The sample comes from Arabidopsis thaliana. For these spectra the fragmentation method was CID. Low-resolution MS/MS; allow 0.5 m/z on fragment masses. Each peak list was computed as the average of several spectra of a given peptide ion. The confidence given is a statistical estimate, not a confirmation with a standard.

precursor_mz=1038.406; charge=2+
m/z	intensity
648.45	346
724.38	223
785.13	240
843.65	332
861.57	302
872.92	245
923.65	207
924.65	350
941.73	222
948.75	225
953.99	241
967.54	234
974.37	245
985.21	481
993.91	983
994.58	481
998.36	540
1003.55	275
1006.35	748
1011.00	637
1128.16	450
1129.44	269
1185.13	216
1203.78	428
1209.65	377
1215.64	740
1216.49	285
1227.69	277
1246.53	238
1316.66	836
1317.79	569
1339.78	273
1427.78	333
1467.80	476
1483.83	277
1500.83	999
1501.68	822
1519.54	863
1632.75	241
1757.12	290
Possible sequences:
1. DN[Deamidated]LTLW[Oxidation]TSDM[Oxidation]QEQM[Oxidation]DEA 0.55
2. DNLTLW[Oxidation]TSDM[Oxidation]Q[Deamidated]EQM[Oxidation]DEA 0.30
3. DNLTLW[Oxidation]TSDM[Oxidation]QEQ[Deamidated]M[Oxidation]DEA 0.05
Same sequence; the site is what is uncertain.
Ion assignments (top candidate): b(7)-H2O+ at 843.65, b(7)+ at 861.57, b(8)+ at 948.75, y(10)+ at 1215.64, y(10)+ iso1 at 1216.49, y(11)+ at 1316.66, y(11)+ iso1 at 1317.79, b(12)+ at 1467.80